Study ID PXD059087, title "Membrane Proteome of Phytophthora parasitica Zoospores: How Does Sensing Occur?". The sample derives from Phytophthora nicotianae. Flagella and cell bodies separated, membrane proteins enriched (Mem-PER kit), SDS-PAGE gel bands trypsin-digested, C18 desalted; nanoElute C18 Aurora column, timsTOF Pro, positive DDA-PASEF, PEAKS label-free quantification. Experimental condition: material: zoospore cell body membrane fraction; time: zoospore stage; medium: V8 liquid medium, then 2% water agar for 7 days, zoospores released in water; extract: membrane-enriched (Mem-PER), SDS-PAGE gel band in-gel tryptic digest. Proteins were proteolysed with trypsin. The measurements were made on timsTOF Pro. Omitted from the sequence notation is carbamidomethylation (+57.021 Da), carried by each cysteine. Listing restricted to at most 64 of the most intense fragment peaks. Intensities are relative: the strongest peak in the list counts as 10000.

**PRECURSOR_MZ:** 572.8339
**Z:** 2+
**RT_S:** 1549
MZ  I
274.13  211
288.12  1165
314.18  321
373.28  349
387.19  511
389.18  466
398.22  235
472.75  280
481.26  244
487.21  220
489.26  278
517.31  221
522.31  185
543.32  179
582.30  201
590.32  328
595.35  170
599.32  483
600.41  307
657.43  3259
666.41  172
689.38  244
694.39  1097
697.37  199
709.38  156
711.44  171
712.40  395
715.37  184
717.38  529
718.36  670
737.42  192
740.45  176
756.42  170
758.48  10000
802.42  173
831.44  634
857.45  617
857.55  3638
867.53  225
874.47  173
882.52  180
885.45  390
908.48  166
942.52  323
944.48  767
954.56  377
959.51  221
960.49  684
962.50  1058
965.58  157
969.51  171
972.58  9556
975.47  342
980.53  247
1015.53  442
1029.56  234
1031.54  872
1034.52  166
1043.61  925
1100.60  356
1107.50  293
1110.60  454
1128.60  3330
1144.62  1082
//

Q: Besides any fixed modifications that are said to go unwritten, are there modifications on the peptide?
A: Negative.

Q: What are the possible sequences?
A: TADVTGNILLK
Certainty: 0.99

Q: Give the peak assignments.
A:
- 373.28: y3
- 600.41: y5
- 657.43: y6
- 758.48: y7
- 857.55: y8
- 972.58: y9
- 1043.61: y10
- 522.31: y10++
- 288.12: b3
- 387.19: b4
- 954.56: y9-H2O
- 980.53: b10-H2O

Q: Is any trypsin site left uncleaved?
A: No, none.

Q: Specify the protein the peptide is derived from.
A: Elongation factor Tu (L914_08903, W2GTJ3), residues 383 to 393; number of other genes with the same peptide: 1.

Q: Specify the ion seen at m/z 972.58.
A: mz=972.58; ion=y9; description=the last 9 residues (DVTGNILLK), charge 1+

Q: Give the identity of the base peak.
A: That's y7 at m/z 758.48, in other words the last 7 residues (TGNILLK), charge 1+.